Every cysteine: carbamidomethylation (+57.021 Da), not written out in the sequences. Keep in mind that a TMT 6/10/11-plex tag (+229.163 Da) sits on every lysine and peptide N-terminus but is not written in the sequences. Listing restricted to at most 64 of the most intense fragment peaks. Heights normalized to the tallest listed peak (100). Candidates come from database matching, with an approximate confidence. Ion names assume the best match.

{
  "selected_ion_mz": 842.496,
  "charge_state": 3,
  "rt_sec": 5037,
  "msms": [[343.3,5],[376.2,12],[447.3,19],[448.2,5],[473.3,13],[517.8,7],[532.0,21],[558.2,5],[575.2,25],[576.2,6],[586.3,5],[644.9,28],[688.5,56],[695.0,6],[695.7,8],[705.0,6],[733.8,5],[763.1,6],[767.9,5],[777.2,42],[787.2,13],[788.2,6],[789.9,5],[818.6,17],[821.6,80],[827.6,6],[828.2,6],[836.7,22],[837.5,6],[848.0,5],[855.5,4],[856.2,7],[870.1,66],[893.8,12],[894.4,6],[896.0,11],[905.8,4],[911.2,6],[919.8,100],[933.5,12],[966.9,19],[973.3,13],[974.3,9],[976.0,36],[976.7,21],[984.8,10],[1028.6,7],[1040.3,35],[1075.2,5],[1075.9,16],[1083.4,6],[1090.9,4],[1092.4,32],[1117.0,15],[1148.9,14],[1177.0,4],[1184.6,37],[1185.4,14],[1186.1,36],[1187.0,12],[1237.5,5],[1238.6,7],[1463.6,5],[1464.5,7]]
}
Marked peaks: {"376.2": "y1 +K", "447.3": "y2 +A", "575.2": "y3 +Q", "688.5": "y4 +L", "787.2": "y5 +V", "973.3": "y6 +W", "1237.5": "y8 +TY", "1463.6": "y10 +PE", "984.8": "y12++ +FK", "1092.4": "y14++ +QS", "532.0": "b5++", "644.9": "b7++ +PE", "777.2": "b9++ +TY", "870.1": "b10++ +W", "919.8": "b11++ +V", "976.0": "b12++ +L", "1040.3": "b13++ +Q", "1075.9": "b14++ +A", "767.9": "b9-H2O++", "966.9": "b12-H2O++", "836.7": "precursor-H2O+++", "448.2": "y2 isotope", "576.2": "y3 isotope", "788.2": "y5 isotope", "974.3": "y6 isotope"}
Proposed sequence: IQSFKPETYWVLQAK (prob. 99%)
Explained intensity: 58%
Cleavages seen: 10 of 14
Protein match: DNA topoisomerase 3-beta-1 (Top3b, Q9Z321)
Observed mass: 2524.466 Da
Order taken from the database: Q2-S3, F4-K5, P6-E7, T8-Y9

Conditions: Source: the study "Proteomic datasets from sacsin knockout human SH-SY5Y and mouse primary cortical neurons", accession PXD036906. Origin (species): Mus musculus. The proteins underwent trypsin digestion. Fragmentation = CID. Fragment tolerance: 0.5 m/z.